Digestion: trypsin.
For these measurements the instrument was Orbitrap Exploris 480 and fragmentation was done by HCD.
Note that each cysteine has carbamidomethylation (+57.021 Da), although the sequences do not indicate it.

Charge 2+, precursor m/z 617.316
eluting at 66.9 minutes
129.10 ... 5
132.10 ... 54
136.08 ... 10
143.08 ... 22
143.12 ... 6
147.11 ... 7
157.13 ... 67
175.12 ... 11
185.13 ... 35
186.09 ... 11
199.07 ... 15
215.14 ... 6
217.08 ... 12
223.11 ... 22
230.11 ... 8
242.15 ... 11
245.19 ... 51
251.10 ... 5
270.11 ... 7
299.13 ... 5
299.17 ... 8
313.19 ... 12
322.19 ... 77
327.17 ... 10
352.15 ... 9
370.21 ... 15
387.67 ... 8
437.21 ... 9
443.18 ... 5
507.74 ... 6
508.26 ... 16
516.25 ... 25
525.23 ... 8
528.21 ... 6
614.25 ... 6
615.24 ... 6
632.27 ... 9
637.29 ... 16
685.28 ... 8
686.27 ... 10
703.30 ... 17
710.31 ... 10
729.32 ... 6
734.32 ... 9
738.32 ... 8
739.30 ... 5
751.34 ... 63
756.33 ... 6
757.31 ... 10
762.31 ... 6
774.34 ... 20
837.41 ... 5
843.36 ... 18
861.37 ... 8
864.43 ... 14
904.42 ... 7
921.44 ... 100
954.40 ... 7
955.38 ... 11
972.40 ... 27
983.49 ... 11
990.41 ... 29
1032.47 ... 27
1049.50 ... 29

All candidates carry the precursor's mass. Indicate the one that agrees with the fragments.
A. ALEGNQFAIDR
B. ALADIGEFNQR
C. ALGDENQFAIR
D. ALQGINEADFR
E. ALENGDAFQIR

Best fit: D

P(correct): 0.99
Assignments: 175.12 [y1+] | 322.19 [y2+] | 437.21 [y3+] | 508.26 [y4+] | 637.29 [y5+] | 751.34 [y6+] | 864.43 [y7+] | 921.44 [y8+] | 1049.50 [y9+] | 185.13 [b2+] | 313.19 [b3+] | 370.21 [b4+] | 904.42 [y8-NH3+] | 1032.47 [y9-NH3+] | 516.25 [y9-H2O++] | 157.13 [a2+] | 186.09 [int. QG] | 242.15 [int. LQ] | 299.17 [int. LQG]